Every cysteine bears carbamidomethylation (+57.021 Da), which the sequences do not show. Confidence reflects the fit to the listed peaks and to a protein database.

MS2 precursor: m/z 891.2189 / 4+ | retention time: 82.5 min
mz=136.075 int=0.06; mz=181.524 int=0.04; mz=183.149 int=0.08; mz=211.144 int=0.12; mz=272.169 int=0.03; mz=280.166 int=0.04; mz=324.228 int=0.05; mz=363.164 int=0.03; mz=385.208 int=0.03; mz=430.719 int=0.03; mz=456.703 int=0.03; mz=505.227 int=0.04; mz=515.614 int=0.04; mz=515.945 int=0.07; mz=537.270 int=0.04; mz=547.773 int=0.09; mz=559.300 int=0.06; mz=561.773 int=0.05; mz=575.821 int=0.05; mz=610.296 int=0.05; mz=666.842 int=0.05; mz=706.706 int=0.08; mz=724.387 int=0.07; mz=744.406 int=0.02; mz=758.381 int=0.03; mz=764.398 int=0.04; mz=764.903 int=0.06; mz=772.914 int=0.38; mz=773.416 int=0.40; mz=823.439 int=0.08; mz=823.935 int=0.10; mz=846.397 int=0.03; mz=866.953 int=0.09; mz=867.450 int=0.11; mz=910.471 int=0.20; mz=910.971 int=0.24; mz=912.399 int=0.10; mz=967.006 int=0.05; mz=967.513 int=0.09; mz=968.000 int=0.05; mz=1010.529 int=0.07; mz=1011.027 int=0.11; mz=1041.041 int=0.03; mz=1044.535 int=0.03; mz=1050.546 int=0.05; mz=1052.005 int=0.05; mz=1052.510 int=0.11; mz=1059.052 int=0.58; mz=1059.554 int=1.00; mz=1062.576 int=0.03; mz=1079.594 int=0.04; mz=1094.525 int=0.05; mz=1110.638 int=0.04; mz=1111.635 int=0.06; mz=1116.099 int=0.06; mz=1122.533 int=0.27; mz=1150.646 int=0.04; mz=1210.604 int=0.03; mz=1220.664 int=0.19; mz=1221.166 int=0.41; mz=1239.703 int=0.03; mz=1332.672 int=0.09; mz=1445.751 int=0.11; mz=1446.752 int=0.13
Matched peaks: 136.075 imm(Y), 183.149 int(PI-CO), 211.144 int(PI), 272.169 y2, 324.228 int(IPL), 363.164 b3, 385.208 int(PSLS), 456.703 b8^2+, 505.227 b9^2+, 515.614 y15^3+, 515.945 y15^3+ 13C, 559.300 int(PHNPI), 561.773 b10^2+, 575.821 y11^2+, 610.296 b11^2+, 666.842 b12^2+, 724.387 y14^2+, 764.398 y15-NH3^2+, 764.903 y15-NH3^2+ 13C, 772.914 y15^2+, 773.416 y15^2+ 13C, 823.439 y16^2+, 823.935 y16^2+ 13C, 866.953 y17^2+, 867.450 y17^2+ 13C, 910.471 y18^2+, 910.971 y18^2+ 13C, 912.399 b8, 967.006 y19^2+, 967.513 y19^2+ 13C, 1010.529 y20^2+, 1011.027 y20^2+ 13C, 1050.546 y21-NH3^2+, 1059.052 y21^2+, 1059.554 y21^2+ 13C, 1062.576 y10-NH3, 1079.594 y10, 1122.533 b10, 1150.646 y11, 1220.664 y24^2+, 1221.166 y24^2+ 13C, 1332.672 b12, 1445.751 b13, 1446.752 b13 13C
Ranking: {"YAQSNPHNPIPLLPSLSSTPPAEAPSPELGARPR": 0.99}
Modifications: none; Mass error: +2.5 ppm; Matched intensity: 86%; From protein: Transmembrane protein (TGME49_288840, S8EZT3); Position in protein: 240-273; Protein's organism: Toxoplasma gondii

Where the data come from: The origin of the sample is Toxoplasma gondii ME49. Recorded for this sample: strain: ME49; extract: in-gel tryptic digest. Proteins were cut into peptides with trypsin. Spectrometer: Orbitrap Eclipse.